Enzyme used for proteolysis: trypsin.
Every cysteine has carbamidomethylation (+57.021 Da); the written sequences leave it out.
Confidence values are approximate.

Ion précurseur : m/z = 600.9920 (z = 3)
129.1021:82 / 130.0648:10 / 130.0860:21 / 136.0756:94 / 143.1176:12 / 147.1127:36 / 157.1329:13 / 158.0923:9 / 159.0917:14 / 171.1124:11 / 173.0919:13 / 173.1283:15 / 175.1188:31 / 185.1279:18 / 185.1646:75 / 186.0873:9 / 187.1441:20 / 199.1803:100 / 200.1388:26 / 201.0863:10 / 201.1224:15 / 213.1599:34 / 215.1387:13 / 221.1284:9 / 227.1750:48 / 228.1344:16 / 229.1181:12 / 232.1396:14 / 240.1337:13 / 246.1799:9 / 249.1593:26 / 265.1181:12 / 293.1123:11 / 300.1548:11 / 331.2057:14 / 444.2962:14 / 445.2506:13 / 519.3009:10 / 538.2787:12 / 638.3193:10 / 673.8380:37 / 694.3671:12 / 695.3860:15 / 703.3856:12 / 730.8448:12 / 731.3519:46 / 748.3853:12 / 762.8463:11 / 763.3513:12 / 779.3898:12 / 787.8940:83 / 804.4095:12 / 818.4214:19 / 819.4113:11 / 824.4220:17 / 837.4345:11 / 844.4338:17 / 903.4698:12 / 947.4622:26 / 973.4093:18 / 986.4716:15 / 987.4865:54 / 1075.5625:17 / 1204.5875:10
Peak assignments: 175.12 -> y1 | 232.14 -> y2 | 331.21 -> y3 | 444.30 -> y4 | 703.39 -> y6 | 818.42 -> y7 | 947.46 -> y8 | 1075.56 -> y9 | 538.28 -> y9^2+ | 1204.59 -> y10 | 638.32 -> y11^2+ | 673.84 -> y12^2+ | 731.35 -> y13^2+ | 787.89 -> y14^2+ | 844.43 -> y15^2+ | 227.18 -> b2 | 158.09 -> y1-17 | 779.39 -> y14-17^2+ | 199.18 -> a2 | 300.15 -> internal LDA
Ranking:
1. IILDAAEKEDCVIVGR | confident
Modified residues: only the fixed ones | Molecular formula: C77H133N21O26S | Calculated monoisotopic mass: 1799.9451 Da | Mass error: +5.0 ppm | Matched intensity: 38% | Bond coverage: 14 of 15 | Observed mass: 1799.954 Da